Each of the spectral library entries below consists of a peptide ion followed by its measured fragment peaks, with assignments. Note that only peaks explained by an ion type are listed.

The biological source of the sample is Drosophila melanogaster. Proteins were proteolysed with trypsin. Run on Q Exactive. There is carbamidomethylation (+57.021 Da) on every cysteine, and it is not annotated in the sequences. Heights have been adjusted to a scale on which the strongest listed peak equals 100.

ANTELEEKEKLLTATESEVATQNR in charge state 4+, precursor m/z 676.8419
186.088 11 b2
187.145 6 internal-LT-CO
188.103 7 internal-NT-CO
198.088 6 internal-NT-H2O
199.072 9 internal-ES-H2O
215.140 7 internal-LT
216.099 15 internal-NT
217.082 11 internal-ES
231.098 6 internal-TE
272.136 2 y2-NH3
286.151 2 y5-H2O²⁺
287.136 7 b3
289.163 8 y2
335.685 5 y6-H2O²⁺
398.167 6 b4-H2O
416.179 7 b4
417.222 18 y3
511.254 3 b5-H2O
518.270 60 y4
529.262 5 b5
571.299 14 y5-H2O
589.307 100 y5
641.275 2 b6-NH3
658.311 2 b6
670.366 7 y6-H2O
688.376 45 y6
776.911 3 b14-H2O²⁺
785.921 3 b14²⁺
799.414 3 y7-H2O
817.418 9 y7
827.439 7 b15-H2O²⁺
886.441 5 y8-H2O
891.966 5 b16-H2O²⁺
904.451 10 y8
935.479 8 b17-H2O²⁺
944.480 9 b17²⁺
999.995 5 b18-H2O²⁺
1009.004 10 b18²⁺
1044.485 2 b9
1398.748 2 b12
Confidence in the match: 0.90

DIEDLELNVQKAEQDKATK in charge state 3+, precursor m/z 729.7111
201.123 100 a2
215.139 2 internal-IE-CO
227.066 2 internal-ED-H2O
228.134 3 internal-LN
229.118 23 b2
243.133 4 internal-IE
245.076 5 internal-ED
248.160 4 y2
319.197 6 y3
339.166 1 internal-ELN-H2O
340.147 3 b3-H2O
357.178 2 internal-ELN
358.160 10 b3
447.292 7 y4
455.179 1 b4-H2O
471.248 2 internal-IEDL
473.188 8 b4
487.203 3 internal-EDLE
509.780 1 y9²⁺
562.320 2 y5
565.300 2 y10-NH3²⁺
573.808 1 y10²⁺
586.270 2 b5
623.346 2 y11²⁺
623.845 2 y11²⁺+i
671.850 1 y12-NH3²⁺
672.365 2 y6-H2O
673.349 1 y6-NH3
680.365 9 y12²⁺
690.377 3 y6
715.317 1 b6
723.711 1 p-H2O³⁺
727.901 2 y13-H2O²⁺
736.907 14 y13²⁺
792.421 4 y14-H2O²⁺
792.921 4 y14-NH3²⁺
801.427 16 y14²⁺
813.401 2 b14²⁺
819.419 4 y7
849.460 2 y15-NH3²⁺
857.969 14 y15²⁺
872.446 1 y8-H2O
890.458 9 y8
906.479 2 y16-H2O²⁺
906.972 5 y16-NH3²⁺
915.483 21 y16²⁺
971.002 10 y17-H2O²⁺
980.004 37 y17²⁺
1018.552 7 y9
1128.609 1 y10-H2O
1129.590 4 y10-NH3
1146.612 7 y10
1245.675 4 y11
1342.704 1 y12-NH3
1359.727 5 y12
1472.798 2 y13
Confidence in the match: 0.99

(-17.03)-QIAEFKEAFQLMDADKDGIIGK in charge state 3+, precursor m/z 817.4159
186.123 8 y2-H2O
187.109 11 y2-NH3
197.128 21 a2
204.134 81 y2
268.165 19 a3
296.160 35 b3
317.218 34 y3
397.205 14 a4
425.203 50 b4
458.756 21 y9²⁺
487.321 26 y5
524.263 15 b9²⁺
572.272 18 b5
581.792 26 y11²⁺
602.349 27 y6
638.332 20 y12²⁺
730.441 31 y7
811.417 34 y15²⁺
829.407 31 b7
845.474 35 y8
875.937 21 y16²⁺
900.444 77 b8
916.513 37 y9
939.982 23 y17²⁺
982.460 21 b17²⁺
1013.520 41 y18²⁺
1031.533 100 y10
1047.515 32 b9
1158.542 16 b10-NH3
1162.576 89 y11
1175.573 52 b10
1275.660 48 y12
1288.651 17 b11
1534.715 15 b13
Confidence in the match: 0.99

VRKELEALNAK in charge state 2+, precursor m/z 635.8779
129.102 100 y1-H2O
130.086 34 y1-NH3
147.113 74 y1
200.140 28 y2-H2O
201.124 5 y2-NH3
218.149 30 y2
239.150 7 b2-NH3
299.171 7 internal-ALN
315.167 9 y3-NH3
332.191 67 y3
445.275 38 y4
513.314 7 b4
516.315 8 y5
562.824 6 b10²⁺
627.362 52 p-NH3²⁺
755.441 17 b6
826.485 18 b7
911.572 17 a8
939.562 35 b8
1053.611 31 b9
1096.645 9 a10
1124.640 21 b10
Confidence in the match: 0.99